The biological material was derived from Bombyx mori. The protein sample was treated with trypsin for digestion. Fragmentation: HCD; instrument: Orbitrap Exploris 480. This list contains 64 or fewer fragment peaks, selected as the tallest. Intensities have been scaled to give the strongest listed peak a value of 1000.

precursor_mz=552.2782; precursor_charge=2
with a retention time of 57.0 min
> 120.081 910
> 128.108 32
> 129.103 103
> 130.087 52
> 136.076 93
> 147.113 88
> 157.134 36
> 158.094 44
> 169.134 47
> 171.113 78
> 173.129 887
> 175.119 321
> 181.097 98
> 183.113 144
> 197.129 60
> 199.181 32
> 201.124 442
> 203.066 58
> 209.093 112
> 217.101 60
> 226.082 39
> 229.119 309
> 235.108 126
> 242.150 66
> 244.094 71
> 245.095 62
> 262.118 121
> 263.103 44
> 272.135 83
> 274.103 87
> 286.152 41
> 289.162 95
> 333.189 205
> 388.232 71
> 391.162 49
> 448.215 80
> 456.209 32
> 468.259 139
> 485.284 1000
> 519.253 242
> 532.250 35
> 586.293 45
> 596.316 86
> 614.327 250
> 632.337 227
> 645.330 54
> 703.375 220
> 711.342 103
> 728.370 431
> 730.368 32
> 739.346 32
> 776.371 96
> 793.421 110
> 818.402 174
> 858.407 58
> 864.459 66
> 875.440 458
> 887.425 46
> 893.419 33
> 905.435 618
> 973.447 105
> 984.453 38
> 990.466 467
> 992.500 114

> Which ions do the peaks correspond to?
120.081 (F immonium), 158.094 (y1-NH3), 169.134 (internal PV-CO), 175.119 (y1), 197.129 (internal PV), 201.124 (a2), 226.082 (internal NE-H2O), 229.119 (b2), 235.108 (internal DF-CO), 244.094 (internal NE), 262.118 (internal FN), 263.103 (internal DF), 272.135 (y2-NH3), 289.162 (y2), 388.232 (y3), 391.162 (internal FNE), 468.259 (y4-NH3), 485.284 (y4), 596.316 (y5-H2O), 614.327 (y5), 711.342 (y6-NH3), 728.370 (y6), 858.407 (y7-NH3), 875.440 (y7), 973.447 (y8-NH3), 990.466 (y8)

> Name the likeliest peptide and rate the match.
- IDFNEPVNR: 99%